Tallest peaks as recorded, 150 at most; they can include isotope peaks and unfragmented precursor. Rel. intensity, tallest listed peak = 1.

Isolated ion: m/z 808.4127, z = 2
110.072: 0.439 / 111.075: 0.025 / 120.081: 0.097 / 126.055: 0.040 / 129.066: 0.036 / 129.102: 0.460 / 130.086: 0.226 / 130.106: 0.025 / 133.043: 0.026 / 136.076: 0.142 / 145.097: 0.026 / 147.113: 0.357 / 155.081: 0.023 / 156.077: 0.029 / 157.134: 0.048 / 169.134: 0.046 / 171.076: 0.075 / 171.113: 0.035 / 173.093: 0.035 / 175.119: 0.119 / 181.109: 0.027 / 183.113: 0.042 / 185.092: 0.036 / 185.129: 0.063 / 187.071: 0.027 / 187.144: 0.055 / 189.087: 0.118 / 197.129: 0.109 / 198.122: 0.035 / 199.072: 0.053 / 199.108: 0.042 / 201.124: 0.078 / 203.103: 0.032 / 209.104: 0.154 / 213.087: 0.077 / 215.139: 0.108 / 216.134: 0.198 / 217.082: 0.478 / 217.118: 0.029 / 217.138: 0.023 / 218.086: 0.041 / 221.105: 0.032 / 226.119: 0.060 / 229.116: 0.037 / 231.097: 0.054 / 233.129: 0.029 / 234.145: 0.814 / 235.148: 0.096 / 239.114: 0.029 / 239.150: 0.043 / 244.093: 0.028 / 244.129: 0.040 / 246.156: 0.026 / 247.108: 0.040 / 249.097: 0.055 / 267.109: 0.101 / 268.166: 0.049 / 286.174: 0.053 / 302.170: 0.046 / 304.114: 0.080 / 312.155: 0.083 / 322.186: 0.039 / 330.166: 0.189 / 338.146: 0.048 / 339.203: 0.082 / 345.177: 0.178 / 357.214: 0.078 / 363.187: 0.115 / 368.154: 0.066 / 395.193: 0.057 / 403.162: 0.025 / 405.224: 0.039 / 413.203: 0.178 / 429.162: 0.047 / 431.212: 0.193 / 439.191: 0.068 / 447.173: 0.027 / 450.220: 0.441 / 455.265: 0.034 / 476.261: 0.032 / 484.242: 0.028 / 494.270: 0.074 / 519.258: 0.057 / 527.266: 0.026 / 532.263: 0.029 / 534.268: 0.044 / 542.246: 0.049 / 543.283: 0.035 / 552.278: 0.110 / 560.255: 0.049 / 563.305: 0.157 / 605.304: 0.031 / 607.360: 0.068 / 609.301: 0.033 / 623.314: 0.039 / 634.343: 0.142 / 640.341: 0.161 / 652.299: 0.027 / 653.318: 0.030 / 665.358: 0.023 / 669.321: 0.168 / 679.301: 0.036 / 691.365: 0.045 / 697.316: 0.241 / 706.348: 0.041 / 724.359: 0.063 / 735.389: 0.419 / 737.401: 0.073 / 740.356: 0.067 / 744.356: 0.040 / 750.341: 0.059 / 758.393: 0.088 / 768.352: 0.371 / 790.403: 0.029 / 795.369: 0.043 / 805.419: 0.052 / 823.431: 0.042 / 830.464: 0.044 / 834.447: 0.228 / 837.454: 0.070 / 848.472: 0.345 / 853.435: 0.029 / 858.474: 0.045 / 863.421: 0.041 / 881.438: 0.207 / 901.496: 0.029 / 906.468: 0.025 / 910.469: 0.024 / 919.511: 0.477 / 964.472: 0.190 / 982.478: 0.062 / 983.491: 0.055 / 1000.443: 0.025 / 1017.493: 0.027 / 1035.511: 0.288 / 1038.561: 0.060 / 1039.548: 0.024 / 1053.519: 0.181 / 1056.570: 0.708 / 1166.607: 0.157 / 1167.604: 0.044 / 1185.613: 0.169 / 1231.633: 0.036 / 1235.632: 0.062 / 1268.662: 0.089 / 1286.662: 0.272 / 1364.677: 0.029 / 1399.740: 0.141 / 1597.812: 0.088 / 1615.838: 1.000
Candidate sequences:
1) TDITEHALTALSESK - 0.99
Modified residues: none | Molecular formula: C68H114N18O27 | Theoretical neutral mass: 1614.8101 Da | Explained intensity: 73% | Source protein: NADPH:adrenodoxin oxidoreductase, mitochondrial (SFRICE_004929, A0A2H1VJW3) | Residues: 190-204 | Order taken from the database: T1-D2
Peaks accounted for:
110.072	Imm-H
111.075	Imm-H+i
129.102	y1-H2O
130.086	y1-NH3
130.106	y1-H2O+i
145.097	int(TA-CO)
147.113	y1
155.081	int(TA-H2O)
157.134	int(AL-CO)
173.093	int(TA)
181.109	int(HA-CO)
183.113	int(LS-H2O)
185.129	int(AL)
187.144	int(IT-CO)
189.087	a2
197.129	int(IT-H2O)
199.072	b2-H2O
201.124	int(LS)
203.103	int(TE-CO)
209.104	int(HA)
213.087	int(TE-H2O)
215.139	int(IT)
216.134	y2-H2O
217.082	b2
217.118	y2-NH3
217.138	y2-H2O+i
218.086	b2+i
229.116	int(DI)
231.097	int(TE)
234.145	y2
235.148	y2+i
239.114	int(EH-CO)
249.097	int(EH-H2O)
267.109	int(EH)
268.166	int(ALT-H2O)
286.174	int(ALT)
302.170	a3
304.114	int(SES)
312.155	b3-H2O
322.186	int(HAL)
330.166	b3
338.146	int(EHA)
345.177	y3-H2O
357.214	int(ALTA)
363.187	y3
368.154	int(TEH)
413.203	b4-H2O
431.212	b4
439.191	int(TEHA)
450.220	y4
527.266	b10(2+)
532.263	a5
542.246	b5-H2O
560.255	b5
563.305	y5
634.343	y6
669.321	a6
679.301	b6-H2O
691.365	y13-H2O(2+)
697.316	b6
735.389	y7
740.356	a7
750.341	b7-H2O
768.352	b7
830.464	y8-H2O
848.472	y8
863.421	b8-H2O
881.438	b8
901.496	y9-H2O
919.511	y9
964.472	b9-H2O
982.478	b9
1035.511	b10-H2O
1038.561	y10-H2O
1039.548	y10-NH3
1053.519	b10
1056.570	y10
1166.607	b11
1167.604	b11+i
1185.613	y11
1235.632	b12-H2O
1286.662	y12
1364.677	b13-H2O
1399.740	y13

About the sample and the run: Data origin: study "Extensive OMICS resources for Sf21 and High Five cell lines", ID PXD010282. Organisms in this study: Spodoptera frugiperda and Trichoplusia ni. Sample conditions: strain: Sf21; material: cells; extract: tryptic peptides, high pH reversed-phase prefractionated; method: MaxQuant Andromeda peak list, HCD FTMS. The enzyme used for digestion was trypsin. Processing: isotope clusters collapsed and converted to charge 1; other peaks left as measured.